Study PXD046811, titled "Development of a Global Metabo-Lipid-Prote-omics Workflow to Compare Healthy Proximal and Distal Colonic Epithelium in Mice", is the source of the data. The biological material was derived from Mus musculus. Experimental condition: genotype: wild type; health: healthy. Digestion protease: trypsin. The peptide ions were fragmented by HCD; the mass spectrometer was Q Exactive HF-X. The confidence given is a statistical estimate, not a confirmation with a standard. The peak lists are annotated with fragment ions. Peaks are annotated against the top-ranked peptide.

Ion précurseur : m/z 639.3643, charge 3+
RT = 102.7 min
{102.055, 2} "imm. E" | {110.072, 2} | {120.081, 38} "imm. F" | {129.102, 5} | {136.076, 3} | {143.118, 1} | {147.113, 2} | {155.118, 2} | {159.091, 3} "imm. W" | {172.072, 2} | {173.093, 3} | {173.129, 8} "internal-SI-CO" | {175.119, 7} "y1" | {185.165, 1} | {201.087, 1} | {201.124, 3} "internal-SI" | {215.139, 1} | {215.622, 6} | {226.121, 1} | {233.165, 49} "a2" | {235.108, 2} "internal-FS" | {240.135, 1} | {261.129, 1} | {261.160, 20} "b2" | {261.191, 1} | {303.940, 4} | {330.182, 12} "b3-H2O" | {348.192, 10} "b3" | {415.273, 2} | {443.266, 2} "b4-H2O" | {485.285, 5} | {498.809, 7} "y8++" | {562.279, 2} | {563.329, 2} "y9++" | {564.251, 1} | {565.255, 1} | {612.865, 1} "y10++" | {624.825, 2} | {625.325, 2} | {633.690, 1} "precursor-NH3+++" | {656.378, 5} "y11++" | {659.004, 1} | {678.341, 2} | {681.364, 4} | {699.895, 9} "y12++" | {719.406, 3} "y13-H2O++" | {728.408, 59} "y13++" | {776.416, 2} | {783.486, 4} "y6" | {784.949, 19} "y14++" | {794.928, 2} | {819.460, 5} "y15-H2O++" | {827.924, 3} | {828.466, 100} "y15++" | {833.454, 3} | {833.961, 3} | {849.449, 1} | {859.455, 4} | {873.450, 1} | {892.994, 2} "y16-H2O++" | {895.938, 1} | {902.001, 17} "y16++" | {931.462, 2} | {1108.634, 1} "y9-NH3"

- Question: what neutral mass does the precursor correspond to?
  Subtract 1.00728 from the m/z and multiply the result by 3: 1915.071 Da.

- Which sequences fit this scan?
  LFSIGSSVEGRPLWVLR
How sure: 99%